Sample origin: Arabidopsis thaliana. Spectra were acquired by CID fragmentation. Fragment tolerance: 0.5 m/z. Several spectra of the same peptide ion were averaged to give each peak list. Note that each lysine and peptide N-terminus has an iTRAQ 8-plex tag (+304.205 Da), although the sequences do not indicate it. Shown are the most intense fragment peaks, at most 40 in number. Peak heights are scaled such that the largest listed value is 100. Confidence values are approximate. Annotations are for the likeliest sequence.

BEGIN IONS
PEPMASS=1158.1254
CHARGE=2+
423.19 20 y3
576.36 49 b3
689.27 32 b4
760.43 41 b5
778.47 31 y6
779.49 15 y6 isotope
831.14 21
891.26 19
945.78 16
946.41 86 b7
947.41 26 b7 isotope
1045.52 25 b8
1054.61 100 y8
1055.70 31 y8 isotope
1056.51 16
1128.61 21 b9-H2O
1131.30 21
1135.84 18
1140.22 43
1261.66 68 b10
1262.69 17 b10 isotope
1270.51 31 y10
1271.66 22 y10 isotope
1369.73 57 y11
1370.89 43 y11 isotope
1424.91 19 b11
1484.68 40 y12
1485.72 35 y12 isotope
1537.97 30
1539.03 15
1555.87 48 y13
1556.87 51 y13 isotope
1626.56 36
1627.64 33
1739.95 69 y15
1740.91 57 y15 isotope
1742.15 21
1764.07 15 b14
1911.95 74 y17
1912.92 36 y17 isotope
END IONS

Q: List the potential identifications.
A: VGDLAADVTDYILLETFR [very strong]

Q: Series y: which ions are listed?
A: y3, y6, y8, y10, y11, y12, y13, y15 and y17.